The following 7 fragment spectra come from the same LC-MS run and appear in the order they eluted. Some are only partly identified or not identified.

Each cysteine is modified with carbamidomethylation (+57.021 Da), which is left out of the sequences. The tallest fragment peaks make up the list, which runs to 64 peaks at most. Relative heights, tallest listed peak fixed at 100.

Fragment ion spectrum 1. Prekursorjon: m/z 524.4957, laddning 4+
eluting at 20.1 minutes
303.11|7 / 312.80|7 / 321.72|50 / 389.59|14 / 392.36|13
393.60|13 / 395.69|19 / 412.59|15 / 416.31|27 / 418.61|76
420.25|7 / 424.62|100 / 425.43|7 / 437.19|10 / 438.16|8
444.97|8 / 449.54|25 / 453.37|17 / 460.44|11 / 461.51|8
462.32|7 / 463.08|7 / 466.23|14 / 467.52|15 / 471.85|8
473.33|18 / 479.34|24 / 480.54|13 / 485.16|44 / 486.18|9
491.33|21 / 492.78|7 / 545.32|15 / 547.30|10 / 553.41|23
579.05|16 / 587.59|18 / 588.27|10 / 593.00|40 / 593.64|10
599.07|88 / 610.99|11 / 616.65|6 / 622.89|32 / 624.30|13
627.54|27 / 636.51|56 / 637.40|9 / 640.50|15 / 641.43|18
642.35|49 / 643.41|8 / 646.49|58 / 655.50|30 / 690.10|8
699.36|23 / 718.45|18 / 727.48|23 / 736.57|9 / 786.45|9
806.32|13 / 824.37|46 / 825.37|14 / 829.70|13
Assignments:
| m/z | ion |
|---|---|
| 303.11 | y2 +QR |
| 416.31 | y3 +L |
| 545.32 | y4 +E |
| 642.35 | y5 +P |
| 321.72 | y5²⁺ |
| 699.36 | y6 +G |
| 786.45 | y7 +S |
| 636.51 | y12²⁺ |
| 424.62 | y12³⁺ |
| 736.57 | y14²⁺ +AE |
| 829.70 | y16²⁺ +GE |
| 599.07 | y17³⁺ +H |
| 622.89 | y18³⁺ +A |
| 624.30 | b7 |
| 824.37 | b9 +AE |
| 655.50 | b14²⁺ |
| 420.25 | b5-H2O |
| 806.32 | b9-H2O |
| 646.49 | y19³⁺ or b14-H2O²⁺ |
| 727.48 | b16²⁺ or y14-H2O²⁺ |
| 643.41 | y5+i |
| 825.37 | b9+i |
Peptide call: GTAAHGEAEPHGGHSGPELQR
Reliability: 99%
Residues whose order the peaks leave open: G1-A3, G6-E7, A8-E9, P10-H14, Q20-R21

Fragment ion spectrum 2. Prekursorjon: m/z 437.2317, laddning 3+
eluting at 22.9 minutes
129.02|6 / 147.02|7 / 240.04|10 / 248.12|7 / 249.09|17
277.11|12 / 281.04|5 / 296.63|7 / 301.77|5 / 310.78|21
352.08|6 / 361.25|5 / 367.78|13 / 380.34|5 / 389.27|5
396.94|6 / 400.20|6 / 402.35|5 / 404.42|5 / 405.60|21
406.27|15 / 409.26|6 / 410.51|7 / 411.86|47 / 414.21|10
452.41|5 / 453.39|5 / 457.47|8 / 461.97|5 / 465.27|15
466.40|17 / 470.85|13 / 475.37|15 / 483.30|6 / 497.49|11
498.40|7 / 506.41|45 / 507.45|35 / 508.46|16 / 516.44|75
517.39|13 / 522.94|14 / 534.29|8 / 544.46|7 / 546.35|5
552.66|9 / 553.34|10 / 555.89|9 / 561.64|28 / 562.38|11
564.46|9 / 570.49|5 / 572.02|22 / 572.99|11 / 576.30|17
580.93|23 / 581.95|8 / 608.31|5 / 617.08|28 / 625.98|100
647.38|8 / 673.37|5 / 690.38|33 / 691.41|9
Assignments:
| m/z | ion |
|---|---|
| 147.02 | y1 +K |
| 248.12 | y2 +T |
| 361.25 | y3 +L |
| 576.30 | y5 +TN |
| 690.38 | y6 +N |
| 414.21 | y7²⁺ +H |
| 470.85 | y8²⁺ +L |
| 506.41 | y9²⁺ +A |
| 570.49 | y10²⁺ +Q |
| 483.30 | b5 |
| 310.78 | b6²⁺ +H |
| 367.78 | b7²⁺ +N |
| 465.27 | b5-H2O |
| 522.94 | b10-H2O²⁺ |
| 475.37 | y4 or b9²⁺ |
| 691.41 | y6+i |
Peptide call: ST(-18.01)QALHNTNLTK
Reliability: 50%
Close rivals: S(-18.01)TQALHNTNLTK (40%)
Too few site-determining ions to place the modification firmly.

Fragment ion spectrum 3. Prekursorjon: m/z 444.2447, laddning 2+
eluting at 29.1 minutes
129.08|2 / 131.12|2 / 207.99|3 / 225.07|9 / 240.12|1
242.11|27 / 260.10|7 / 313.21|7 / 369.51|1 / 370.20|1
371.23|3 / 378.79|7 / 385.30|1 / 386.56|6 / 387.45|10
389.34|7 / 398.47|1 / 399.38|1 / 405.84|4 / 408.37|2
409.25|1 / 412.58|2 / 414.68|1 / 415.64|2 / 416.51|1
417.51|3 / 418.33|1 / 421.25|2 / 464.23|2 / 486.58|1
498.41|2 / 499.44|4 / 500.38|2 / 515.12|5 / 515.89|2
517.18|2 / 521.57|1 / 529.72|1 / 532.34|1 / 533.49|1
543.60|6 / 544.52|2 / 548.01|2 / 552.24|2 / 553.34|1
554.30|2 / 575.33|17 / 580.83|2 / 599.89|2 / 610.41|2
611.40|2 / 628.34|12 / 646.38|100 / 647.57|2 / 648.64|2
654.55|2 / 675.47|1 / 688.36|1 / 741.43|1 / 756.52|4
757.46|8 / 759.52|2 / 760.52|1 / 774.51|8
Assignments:
| m/z | ion |
|---|---|
| 260.10 | y2 +KL |
| 389.34 | y3 +E |
| 575.33 | y5 +GE |
| 646.38 | y6 +A |
| 774.51 | y7 +Q |
| 242.11 | b2 +IQ |
| 313.21 | b3 +A |
| 499.44 | b5 +GE |
| 628.34 | b6 +E |
| 371.23 | y3-H2O |
| 757.46 | y7-NH3 |
| 225.07 | b2-NH3 |
| 647.57 | y6+i |
Peptide call: IQAGEEKL
Reliability: 85%
Residues whose order the peaks leave open: G4-E5, K7-L8

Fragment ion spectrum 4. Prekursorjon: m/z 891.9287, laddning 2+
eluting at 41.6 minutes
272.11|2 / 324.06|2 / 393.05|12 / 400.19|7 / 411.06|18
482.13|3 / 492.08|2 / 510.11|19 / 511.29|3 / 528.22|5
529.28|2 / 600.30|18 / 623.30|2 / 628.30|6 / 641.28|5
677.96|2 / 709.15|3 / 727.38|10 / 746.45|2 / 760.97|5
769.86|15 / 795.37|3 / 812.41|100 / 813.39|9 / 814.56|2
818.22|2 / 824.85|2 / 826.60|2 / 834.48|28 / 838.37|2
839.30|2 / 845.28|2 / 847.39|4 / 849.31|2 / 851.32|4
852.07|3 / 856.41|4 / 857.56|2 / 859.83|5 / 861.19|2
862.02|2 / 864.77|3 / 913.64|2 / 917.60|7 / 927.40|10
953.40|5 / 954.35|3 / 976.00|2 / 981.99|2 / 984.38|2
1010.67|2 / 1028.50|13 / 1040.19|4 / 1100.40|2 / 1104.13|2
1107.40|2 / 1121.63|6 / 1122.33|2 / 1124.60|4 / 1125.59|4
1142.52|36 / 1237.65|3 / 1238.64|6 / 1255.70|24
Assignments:
| m/z | ion |
|---|---|
| 272.11 | y2 +PR |
| 400.19 | y3 +K |
| 600.30 | y5 +AE |
| 812.41 | y7 +PD |
| 927.40 | y8 +D |
| 1028.50 | y9 +T |
| 1142.52 | y10 +N |
| 1255.70 | y11 +L |
| 628.30 | y11²⁺ |
| 677.96 | y12²⁺ +V |
| 769.86 | y14²⁺ +PS |
| 528.22 | b5 |
| 641.28 | b6 +L |
| 856.41 | b8 +NT |
| 795.37 | y7-NH3 |
| 1124.60 | y10-H2O |
| 1125.59 | y10-NH3 |
| 1238.64 | y11-NH3 |
| 324.06 | b3-H2O |
| 411.06 | b4-H2O |
| 510.11 | b5-H2O |
| 623.30 | b6-H2O |
| 838.37 | b8-H2O |
| 839.30 | b8-NH3 |
| 953.40 | b9-H2O |
| 727.38 | a7 |
| 813.39 | y7+i |
| 857.56 | b8+i |
Peptide call: (+27.99)-ESPSVLNTDPDAEKPR
Reliability: 85%
Residues whose order the peaks leave open: E1-S2, P3-S4, P10-D11, A12-E13, P15-R16

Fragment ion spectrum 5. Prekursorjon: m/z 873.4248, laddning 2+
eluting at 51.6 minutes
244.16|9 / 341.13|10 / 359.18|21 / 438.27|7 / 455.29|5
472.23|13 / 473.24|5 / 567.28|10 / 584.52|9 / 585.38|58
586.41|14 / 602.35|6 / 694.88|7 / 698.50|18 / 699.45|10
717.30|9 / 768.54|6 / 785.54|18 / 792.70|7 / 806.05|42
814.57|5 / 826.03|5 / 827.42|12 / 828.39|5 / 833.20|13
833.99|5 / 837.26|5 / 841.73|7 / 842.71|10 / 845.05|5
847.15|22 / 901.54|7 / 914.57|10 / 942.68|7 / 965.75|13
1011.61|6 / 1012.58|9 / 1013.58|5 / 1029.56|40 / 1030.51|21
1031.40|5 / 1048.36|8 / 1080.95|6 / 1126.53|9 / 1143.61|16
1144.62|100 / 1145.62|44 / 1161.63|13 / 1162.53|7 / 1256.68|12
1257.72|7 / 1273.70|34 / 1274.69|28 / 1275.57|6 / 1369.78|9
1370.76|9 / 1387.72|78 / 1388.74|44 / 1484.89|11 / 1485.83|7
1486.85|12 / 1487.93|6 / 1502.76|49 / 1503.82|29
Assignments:
| m/z | ion |
|---|---|
| 244.16 | y2 +PK |
| 472.23 | y4 +LD |
| 585.38 | y5 +I |
| 698.50 | y6 +I |
| 827.42 | y7 +E |
| 914.57 | y8 +S |
| 1029.56 | y9 +S(+27.99) |
| 1144.62 | y10 +D |
| 1273.70 | y11 +E |
| 1387.72 | y12 +N |
| 1486.85 | y13 +V |
| 473.24 | b5 |
| 602.35 | b6 +E |
| 717.30 | b7 +D |
| 1048.36 | b10 +S(+27.99)SE |
| 1161.63 | b11 +I |
| 1502.76 | b14 +ILD |
| 1011.61 | y9-H2O |
| 1012.58 | y9-NH3 |
| 1126.53 | y10-H2O |
| 785.54 | y14-H2O²⁺ |
| 901.54 | b9-H2O |
| 1143.61 | b11-H2O |
| 341.13 | b4-H2O or y3-H2O |
| 359.18 | y3 or b4 |
| 1256.68 | y11-NH3 or b12-H2O |
| 1369.78 | b13-H2O or y12-H2O |
| 1370.76 | b13-NH3 or y12-NH3 |
| 586.41 | y5+i |
| 699.45 | y6+i |
| 828.39 | y7+i |
| 1013.58 | y9-NH3+i |
| 1030.51 | y9+i |
| 1145.62 | y10+i |
| 1162.53 | b11+i |
| 1388.74 | y12+i |
| 1487.93 | y13+i |
| 1503.82 | b14+i |
Peptide call: TGTVNEDS(+27.99)SEIILDPK
Reliability: 70%
Close rivals: TGTVNEDSS(+27.99)EIILDPK (20%)
Too few site-determining ions to place the modification firmly.

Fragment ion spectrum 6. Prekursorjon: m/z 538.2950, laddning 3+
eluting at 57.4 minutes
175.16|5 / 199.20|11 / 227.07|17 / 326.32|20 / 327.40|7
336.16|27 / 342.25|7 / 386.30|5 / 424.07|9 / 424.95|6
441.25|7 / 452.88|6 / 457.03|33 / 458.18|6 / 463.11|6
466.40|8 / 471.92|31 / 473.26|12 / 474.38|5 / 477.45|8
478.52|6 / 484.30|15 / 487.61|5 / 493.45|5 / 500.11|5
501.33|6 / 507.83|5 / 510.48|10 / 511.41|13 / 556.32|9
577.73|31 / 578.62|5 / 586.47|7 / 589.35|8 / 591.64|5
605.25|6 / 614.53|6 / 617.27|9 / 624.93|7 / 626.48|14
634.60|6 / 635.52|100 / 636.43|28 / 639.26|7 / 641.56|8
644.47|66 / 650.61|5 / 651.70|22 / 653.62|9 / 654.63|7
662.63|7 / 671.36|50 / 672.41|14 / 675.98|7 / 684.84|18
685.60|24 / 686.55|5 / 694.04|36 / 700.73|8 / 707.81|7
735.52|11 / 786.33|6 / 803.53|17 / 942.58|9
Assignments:
| m/z | ion |
|---|---|
| 175.16 | y1 +R |
| 386.30 | y3 +PN |
| 473.26 | y4 +S |
| 671.36 | y6 +PT |
| 336.16 | y6²⁺ |
| 644.47 | y11²⁺ |
| 694.04 | y12²⁺ +V |
| 227.07 | b2 +LI |
| 326.32 | b3 +V |
| 510.48 | b5 +PS |
| 639.26 | b6 +E |
| 786.33 | b7 +F |
| 942.58 | b8 +K(+27.99) |
| 471.92 | b8²⁺ |
| 614.53 | b11²⁺ +PTS |
| 556.32 | y5-H2O |
| 635.52 | y11-H2O²⁺ |
| 684.84 | y12-H2O²⁺ |
| 511.41 | b9-H2O²⁺ |
| 199.20 | a2 |
| 672.41 | y6+i |
Peptide call: LIVPSEFK(+27.99)PTSPNR
Reliability: 85%
Residues whose order the peaks leave open: P4-S5, P9-T10, P12-N13

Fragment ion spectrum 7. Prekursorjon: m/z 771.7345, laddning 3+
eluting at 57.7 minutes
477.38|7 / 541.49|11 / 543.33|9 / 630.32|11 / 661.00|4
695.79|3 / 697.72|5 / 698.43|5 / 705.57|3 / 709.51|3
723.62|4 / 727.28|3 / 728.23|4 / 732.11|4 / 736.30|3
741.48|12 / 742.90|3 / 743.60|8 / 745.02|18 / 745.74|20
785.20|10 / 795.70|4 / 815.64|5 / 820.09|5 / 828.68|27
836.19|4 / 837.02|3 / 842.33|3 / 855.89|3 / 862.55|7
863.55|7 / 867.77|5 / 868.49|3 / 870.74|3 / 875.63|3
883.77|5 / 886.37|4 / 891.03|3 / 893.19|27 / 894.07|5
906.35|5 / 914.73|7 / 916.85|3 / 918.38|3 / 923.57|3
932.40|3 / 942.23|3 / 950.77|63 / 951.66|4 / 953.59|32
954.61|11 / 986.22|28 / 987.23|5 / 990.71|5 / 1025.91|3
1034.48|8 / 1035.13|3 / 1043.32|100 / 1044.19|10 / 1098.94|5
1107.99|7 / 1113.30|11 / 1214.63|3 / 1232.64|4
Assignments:
| m/z | ion |
|---|---|
| 543.33 | y5 |
| 630.32 | y6 +S |
| 743.60 | y7 +I |
| 953.59 | y9 +PL |
| 541.49 | y10²⁺ +K |
| 741.48 | y14²⁺ |
| 785.20 | y15²⁺ +S |
| 828.68 | y16²⁺ +S |
| 893.19 | y17²⁺ +E |
| 950.77 | y18²⁺ +D |
| 986.22 | y19²⁺ +A |
| 1043.32 | y20²⁺ +N |
| 1232.64 | b12 |
| 727.28 | b7-H2O |
| 954.61 | y9+i |
Peptide call: VENADESSSSILKPLISPAAER
Reliability: 99%
Residues whose order the peaks leave open: V1-E2, S9-L12, P14-L15, P18-R22

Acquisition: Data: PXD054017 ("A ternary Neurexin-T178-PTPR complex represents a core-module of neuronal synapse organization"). The study covers Mus musculus and Rattus norvegicus. The sample: material: brain membrane fraction; treatment: affinity purification with anti-TAFA2; method: Orbitrap Elite, CID top10. The protease here was trypsin. Peptides were fragmented with CID. Fragment m/z values are accurate only to about 0.5.